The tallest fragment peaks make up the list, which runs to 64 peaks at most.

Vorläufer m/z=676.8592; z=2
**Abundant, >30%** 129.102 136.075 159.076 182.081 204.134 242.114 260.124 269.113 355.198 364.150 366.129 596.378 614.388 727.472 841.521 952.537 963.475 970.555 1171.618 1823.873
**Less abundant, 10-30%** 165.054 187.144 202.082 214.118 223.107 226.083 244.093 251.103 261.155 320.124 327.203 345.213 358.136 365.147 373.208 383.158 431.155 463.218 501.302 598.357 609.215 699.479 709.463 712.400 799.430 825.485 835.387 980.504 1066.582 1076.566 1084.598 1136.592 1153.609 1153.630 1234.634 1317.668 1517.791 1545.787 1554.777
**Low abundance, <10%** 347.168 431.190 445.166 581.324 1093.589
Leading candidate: TGTIKLLNENSY [very high]
Modifications: none
Bond coverage: 10 of 11
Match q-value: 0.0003
Source protein: Transferrin receptor protein 1 (TFRC, P02786)
Residues: 141-152
Neutral mass: 1351.704 Da
Stretches of unproven order: T1-G2
What each peak is: b7 (727.47) | y2 (269.11) | b9 (970.56) | b6 (614.39) | y1 (182.08) | b3 (260.12) | b8 (841.52) | immonium Y (136.08) | b4-H2O (355.20) | b6-H2O (596.38) | b9-H2O (952.54) | y8-NH3 (963.48) | y3-NH3 (366.13) | b2 (159.08) | b3-H2O (242.11) | int. NE (244.09) | b10 (1084.60) | y8 (980.50) | int. NS (202.08) | y2-H2O (251.10) | y9-NH3 (1076.57) | y5-NH3 (609.22) | b11-H2O (1153.63) | b7-H2O (709.46) | b4 (373.21) | b5 (501.30) | b10-H2O (1066.58) | y3-H2O (365.15) | int. NEN (358.14) | y3 (383.16) | a4 (345.21) | y11-NH3 (1234.63) | a7 (699.48) | y7-NH3 (835.39) | int. NE-H2O (226.08) | int. NENS (445.17) | y9 (1093.59)

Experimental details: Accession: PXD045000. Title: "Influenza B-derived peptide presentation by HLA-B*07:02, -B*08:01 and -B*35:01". The sample derives from Homo sapiens. Recorded for this sample: strain: C1R.B*35:01; material: B-lymphoblastoid cells; genotype: transfected with HLA-B*35:01; treatment: uninfected; extract: HLA class I peptides immunopurified with W6/32 antibody; fraction: pool 8. Sample preparation did not include digestion with a protease. The mass spectrometer was Q Exactive.